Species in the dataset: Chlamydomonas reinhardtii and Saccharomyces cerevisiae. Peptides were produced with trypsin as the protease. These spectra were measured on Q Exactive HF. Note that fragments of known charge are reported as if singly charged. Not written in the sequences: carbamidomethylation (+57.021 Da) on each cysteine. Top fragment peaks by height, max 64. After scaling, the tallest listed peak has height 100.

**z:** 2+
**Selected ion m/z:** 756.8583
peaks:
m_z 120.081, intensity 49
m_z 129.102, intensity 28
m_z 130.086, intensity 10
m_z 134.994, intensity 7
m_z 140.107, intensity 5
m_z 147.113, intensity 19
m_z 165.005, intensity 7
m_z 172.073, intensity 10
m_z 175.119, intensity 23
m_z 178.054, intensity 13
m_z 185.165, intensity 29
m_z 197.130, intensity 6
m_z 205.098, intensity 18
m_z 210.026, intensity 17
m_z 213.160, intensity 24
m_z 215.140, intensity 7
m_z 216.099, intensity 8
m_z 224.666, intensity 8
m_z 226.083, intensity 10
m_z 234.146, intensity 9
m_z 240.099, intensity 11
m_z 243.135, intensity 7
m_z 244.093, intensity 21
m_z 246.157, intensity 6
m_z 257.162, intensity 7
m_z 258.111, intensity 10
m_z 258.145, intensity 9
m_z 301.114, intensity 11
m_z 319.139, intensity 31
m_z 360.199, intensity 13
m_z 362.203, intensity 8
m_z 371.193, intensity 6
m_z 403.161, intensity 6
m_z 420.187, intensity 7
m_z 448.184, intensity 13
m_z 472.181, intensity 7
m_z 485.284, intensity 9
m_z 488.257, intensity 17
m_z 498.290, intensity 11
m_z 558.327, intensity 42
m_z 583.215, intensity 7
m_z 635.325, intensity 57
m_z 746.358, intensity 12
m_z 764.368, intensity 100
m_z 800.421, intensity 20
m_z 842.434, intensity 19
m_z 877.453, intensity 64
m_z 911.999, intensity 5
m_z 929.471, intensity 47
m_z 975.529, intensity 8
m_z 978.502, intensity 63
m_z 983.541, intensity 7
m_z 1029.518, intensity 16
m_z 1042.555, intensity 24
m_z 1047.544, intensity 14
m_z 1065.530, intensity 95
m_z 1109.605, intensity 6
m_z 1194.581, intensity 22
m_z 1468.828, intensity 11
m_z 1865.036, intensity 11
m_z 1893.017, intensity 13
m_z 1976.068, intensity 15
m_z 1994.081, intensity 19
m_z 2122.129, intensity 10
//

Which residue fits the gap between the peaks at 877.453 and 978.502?
The observed gap, 101.049, agrees with the residue mass of threonine (T), 101.048.

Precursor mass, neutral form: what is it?
It comes to 1511.702 Da, via (m/z − 1.00728) × 2.

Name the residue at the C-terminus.
The residue is arginine (R).

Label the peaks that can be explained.
175.119 y1, 246.157 y2, 360.199 y3, 488.257 y4, 635.325 y5, 764.368 y6, 877.453 y7, 978.502 y8, 1065.530 y9, 1194.581 y10, 205.098 b2, 319.139 b3, 448.184 b4, 746.358 y6-H2O, 420.187 a4, 172.073 internal GN, 197.130 internal TI-H2O, 215.140 internal TI, 216.099 internal NE-CO, 226.083 internal NE-H2O, 243.135 internal IE, 244.093 internal NE, 301.114 internal GNE, 120.081 imm F

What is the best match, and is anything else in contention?
FGNESTIEFQNAR (very high, 99%)

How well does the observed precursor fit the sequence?
Theory gives m/z 756.8575; the error is then +1.0 ppm.